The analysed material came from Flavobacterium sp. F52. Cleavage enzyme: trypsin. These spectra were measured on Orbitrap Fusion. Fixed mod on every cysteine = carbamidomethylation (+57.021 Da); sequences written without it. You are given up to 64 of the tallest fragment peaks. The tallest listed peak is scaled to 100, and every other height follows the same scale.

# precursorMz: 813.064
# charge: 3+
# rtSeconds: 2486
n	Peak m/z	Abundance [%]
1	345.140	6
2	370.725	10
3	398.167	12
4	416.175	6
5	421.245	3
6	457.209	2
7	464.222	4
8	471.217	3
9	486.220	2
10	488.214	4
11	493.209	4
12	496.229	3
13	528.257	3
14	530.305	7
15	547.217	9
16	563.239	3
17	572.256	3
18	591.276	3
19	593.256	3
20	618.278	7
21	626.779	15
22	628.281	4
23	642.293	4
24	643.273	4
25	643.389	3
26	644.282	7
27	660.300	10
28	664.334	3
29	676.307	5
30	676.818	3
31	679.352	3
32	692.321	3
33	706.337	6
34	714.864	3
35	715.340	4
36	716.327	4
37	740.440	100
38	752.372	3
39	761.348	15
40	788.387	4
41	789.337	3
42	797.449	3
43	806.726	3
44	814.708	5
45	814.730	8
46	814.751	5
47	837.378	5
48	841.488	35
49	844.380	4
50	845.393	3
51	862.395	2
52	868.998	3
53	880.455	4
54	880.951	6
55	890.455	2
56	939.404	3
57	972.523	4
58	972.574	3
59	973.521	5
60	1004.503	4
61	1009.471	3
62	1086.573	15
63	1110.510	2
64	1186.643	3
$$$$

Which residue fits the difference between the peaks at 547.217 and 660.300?
The difference is 113.083, which corresponds to leucine or isoleucine (L/I), residue mass 113.084.

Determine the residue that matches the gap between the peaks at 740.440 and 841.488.
That is a gap of 101.048, so it matches threonine (T) (residue mass 101.048).

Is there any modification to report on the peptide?
Modifications to report: none.

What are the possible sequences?
1) NETAMLTTFNEVNMTPINQIR: near certain

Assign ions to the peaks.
[(740.440, "y6"), (841.488, "y7"), (1086.573, "y9"), (761.348, "b7"), (398.167, "b4-H2O"), (370.725, "y6 2+"), (660.300, "b6"), (547.217, "b5"), (530.305, "y4"), (880.951, "y15-H2O 2+ 13C"), (416.175, "b4"), (345.140, "b3"), (973.521, "y8 13C"), (972.523, "y8"), (844.380, "b8-H2O"), (643.273, "b6-NH3"), (880.455, "y15-H2O 2+"), (642.293, "b6-H2O"), (421.245, "y7 2+"), (714.864, "y12 2+"), (643.389, "y5"), (1009.471, "b9"), (862.395, "b8")]

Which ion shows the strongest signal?
m/z 740.440 = y6; the last 6 residues (PINQIR), charge 1+.

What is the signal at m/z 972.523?
That peak, m/z 972.523, is y8: the last 8 residues (MTPINQIR), charge 1+.